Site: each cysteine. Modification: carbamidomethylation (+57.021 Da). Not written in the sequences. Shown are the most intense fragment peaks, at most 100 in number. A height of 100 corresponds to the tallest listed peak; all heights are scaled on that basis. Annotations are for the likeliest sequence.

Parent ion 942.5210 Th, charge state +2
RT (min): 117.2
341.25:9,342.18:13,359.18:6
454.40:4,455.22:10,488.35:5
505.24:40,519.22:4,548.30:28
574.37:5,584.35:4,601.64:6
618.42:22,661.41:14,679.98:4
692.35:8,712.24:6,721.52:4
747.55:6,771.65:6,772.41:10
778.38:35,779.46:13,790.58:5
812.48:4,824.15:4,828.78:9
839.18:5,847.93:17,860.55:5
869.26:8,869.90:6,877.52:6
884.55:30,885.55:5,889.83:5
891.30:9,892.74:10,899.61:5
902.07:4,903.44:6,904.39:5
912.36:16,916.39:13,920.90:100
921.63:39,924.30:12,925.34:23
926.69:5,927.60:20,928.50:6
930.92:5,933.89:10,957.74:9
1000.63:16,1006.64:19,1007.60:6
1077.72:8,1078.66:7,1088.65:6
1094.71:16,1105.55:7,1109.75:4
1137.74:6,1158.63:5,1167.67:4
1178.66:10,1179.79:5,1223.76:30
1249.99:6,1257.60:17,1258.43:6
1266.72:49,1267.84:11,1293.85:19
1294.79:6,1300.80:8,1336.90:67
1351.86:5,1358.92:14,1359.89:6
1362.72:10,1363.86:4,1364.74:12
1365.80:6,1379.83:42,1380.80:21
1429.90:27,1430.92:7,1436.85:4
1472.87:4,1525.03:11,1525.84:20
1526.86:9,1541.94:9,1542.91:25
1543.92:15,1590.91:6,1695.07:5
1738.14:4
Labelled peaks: 505.24 is y4 | 618.42 is y5 | 747.55 is y6 | 860.55 is y7 | 957.74 is y8 | 1257.60 is y11 | 1358.92 is y12 | 679.98 is y12^2+ | 1429.90 is y13 | 1542.91 is y14 | 828.78 is y15^2+ | 342.18 is b3 | 455.22 is b4 | 927.60 is b9 | 1137.74 is b11 | 1266.72 is b12 | 1379.83 is b13 | 1590.91 is b15 | 488.35 is y4-NH3 | 1525.84 is y14-NH3 | 1006.64 is b10-H2O | 1362.72 is b13-NH3 | 899.61 is a9 | 1109.75 is a11 | 1351.86 is a13 | 933.89 is precursor-H2O^2+ | 928.50 is b9 13C | 1258.43 is y11 13C | 1267.84 is b12 13C | 1359.89 is y12 13C | 1363.86 is b13-NH3 13C | 1380.80 is b13 13C | 1430.92 is y13 13C | 1526.86 is y14-NH3 13C | 1543.92 is y14 13C
Suggested sequence: (+43.01)-NAIIATGSRPIELPNFK
Reliability: likely
Neutral mass: 1883.027 Da

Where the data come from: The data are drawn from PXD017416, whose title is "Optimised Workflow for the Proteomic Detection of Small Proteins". Organism: Bacillus subtilis subsp. subtilis str. 168. Digestion was done with trypsin. MS2 fragmentation method: CID. Fragments were measured at unit resolution, so match them within 0.5 m/z.